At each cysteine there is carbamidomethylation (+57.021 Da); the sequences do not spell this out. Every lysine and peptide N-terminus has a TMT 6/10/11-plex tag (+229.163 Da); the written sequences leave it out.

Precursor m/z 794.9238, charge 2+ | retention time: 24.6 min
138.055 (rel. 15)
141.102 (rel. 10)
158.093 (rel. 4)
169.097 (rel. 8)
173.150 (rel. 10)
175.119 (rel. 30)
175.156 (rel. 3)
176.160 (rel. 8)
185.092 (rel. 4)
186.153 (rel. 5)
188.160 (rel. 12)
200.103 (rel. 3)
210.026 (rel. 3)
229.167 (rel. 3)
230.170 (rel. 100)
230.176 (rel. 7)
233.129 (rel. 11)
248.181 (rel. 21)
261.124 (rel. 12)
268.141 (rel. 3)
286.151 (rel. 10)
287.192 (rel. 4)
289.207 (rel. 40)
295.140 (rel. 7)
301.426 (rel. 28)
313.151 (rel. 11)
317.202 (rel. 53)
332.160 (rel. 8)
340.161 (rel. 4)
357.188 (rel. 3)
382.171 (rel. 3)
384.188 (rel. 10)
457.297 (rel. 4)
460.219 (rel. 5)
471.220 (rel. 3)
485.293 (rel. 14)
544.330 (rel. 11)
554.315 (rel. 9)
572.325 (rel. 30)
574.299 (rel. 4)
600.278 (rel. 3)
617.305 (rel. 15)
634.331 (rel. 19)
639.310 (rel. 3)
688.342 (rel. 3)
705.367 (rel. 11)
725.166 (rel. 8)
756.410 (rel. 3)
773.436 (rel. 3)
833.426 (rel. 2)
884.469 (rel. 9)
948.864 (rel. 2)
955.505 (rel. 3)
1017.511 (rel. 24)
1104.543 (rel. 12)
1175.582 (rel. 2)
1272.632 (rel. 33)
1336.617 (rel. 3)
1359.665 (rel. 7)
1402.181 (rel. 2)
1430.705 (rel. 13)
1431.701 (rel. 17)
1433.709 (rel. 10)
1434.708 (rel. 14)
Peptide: SPASPSQAPYAQR
How sure: 90%
Modifications: only the fixed ones
Chemical formula: C66[13C]4H110N19[15N]O22
Theoretical neutral mass: 1587.8208 Da
Precursor mass error: +7.7 ppm
Cleavages seen: 8 of 12
Order taken from the database: P5-S6, P9-Q12
Peak identities:
138.055 (rel. 15) "?"
141.102 (rel. 10) "internal-PA-CO"
158.093 (rel. 4) "y1-NH3+"
169.097 (rel. 8) "internal-PA"
173.150 (rel. 10) "?"
175.119 (rel. 30) "y1+"
175.156 (rel. 3) "?"
176.160 (rel. 8) "?"
185.092 (rel. 4) "internal-SP"
186.153 (rel. 5) "?"
188.160 (rel. 12) "?"
200.103 (rel. 3) "internal-QA"
210.026 (rel. 3) "?"
229.167 (rel. 3) "?"
230.170 (rel. 100) "intact tag"
230.176 (rel. 7) "?"
233.129 (rel. 11) "internal-PY-CO"
248.181 (rel. 21) "?"
261.124 (rel. 12) "internal-PY"
268.141 (rel. 3) "?"
286.151 (rel. 10) "y2-NH3+"
287.192 (rel. 4) "?"
289.207 (rel. 40) "a1+"
295.140 (rel. 7) "internal-PSQ-H2O"
301.426 (rel. 28) "?"
313.151 (rel. 11) "internal-PSQ"
317.202 (rel. 53) "b1+"
332.160 (rel. 8) "internal-APY"
340.161 (rel. 4) "?"
357.188 (rel. 3) "y3-NH3+"
382.171 (rel. 3) "?"
384.188 (rel. 10) "internal-PSQA"
457.297 (rel. 4) "a3+"
460.219 (rel. 5) "internal-QAPY"
471.220 (rel. 3) "?"
485.293 (rel. 14) "b3+"
544.330 (rel. 11) "a4+"
554.315 (rel. 9) "b4-H2O+"
572.325 (rel. 30) "b4+"
574.299 (rel. 4) "?"
600.278 (rel. 3) "?"
617.305 (rel. 15) "y5-NH3+"
634.331 (rel. 19) "y5+"
639.310 (rel. 3) "?"
688.342 (rel. 3) "y6-NH3+"
705.367 (rel. 11) "y6+"
725.166 (rel. 8) "?"
756.410 (rel. 3) "b6+"
773.436 (rel. 3) "?"
833.426 (rel. 2) "y7+"
884.469 (rel. 9) "b7+"
948.864 (rel. 2) "?"
955.505 (rel. 3) "b8+"
1017.511 (rel. 24) "y9+"
1104.543 (rel. 12) "y10+"
1175.582 (rel. 2) "y11+"
1272.632 (rel. 33) "y12+"
1336.617 (rel. 3) "?"
1359.665 (rel. 7) "?"
1402.181 (rel. 2) "?"
1430.705 (rel. 13) "?"
1431.701 (rel. 17) "?"
1433.709 (rel. 10) "?"
1434.708 (rel. 14) "?"

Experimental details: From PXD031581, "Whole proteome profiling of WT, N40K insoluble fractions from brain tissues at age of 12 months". Sample origin: Mus musculus. Conditions of this sample: run type: fraction series; material: hippocampus; time: 12 months of age; extract: RIPA-insoluble fraction (8 M urea, 2% SDS); tmt mix: wild type and N40K transgenic; fraction: 32. Peptides were generated by digestion with trypsin. Instrument: Q Exactive HF; fragmentation: HCD.